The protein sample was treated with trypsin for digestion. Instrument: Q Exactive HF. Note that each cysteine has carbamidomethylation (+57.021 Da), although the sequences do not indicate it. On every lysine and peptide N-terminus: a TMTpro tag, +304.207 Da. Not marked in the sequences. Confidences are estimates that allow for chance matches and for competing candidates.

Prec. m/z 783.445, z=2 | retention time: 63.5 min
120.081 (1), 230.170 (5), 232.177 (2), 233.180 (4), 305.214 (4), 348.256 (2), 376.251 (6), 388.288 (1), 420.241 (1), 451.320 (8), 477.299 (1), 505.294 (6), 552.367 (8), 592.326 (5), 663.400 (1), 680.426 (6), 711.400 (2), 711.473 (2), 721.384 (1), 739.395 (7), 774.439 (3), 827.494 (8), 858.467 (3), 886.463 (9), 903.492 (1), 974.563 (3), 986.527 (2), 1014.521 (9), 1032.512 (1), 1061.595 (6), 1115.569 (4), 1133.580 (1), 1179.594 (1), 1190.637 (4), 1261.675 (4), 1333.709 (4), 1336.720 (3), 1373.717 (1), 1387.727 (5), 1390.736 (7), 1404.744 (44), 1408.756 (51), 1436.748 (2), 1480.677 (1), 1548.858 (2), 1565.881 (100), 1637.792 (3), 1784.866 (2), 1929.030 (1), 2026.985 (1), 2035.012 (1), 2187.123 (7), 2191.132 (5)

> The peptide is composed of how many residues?
It contains 8 residues.

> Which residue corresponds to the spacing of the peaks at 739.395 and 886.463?
The difference is 147.068, which corresponds to phenylalanine (F), residue mass 147.068.

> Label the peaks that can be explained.
* 451.320 = y_1
* 552.367 = y_2
* 680.426 = y_3
* 827.494 = y_4
* 974.563 = y_5
* 1061.595 = y_6
* 1190.637 = y_7
* 376.251 = b_1
* 505.294 = b_2
* 592.326 = b_3
* 739.395 = b_4
* 886.463 = b_5
* 1014.521 = b_6
* 1115.569 = b_7
* 663.400 = y_3-NH3
* 721.384 = b_4-H2O
* 348.256 = a_1
* 477.299 = a_2
* 711.400 = a_4
* 858.467 = a_5
* 986.527 = a_6
* 774.439 = precursor-H2O++
* 1565.881 = precursor
* 120.081 = immonium F
* 305.214 = tag ion

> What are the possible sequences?
  AESFFQTK (confidence 99%)

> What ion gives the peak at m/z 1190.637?
The signal at m/z 1190.637 corresponds to y_7, namely the last 7 residues (ESFFQTK), charge 1+.

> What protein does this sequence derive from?
Acylamino-acid-releasing enzyme (Apeh, P13676), residues 173 to 180.

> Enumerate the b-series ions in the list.
b1, b2, b3, b4, b5, b6 and b7.

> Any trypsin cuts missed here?
None were missed.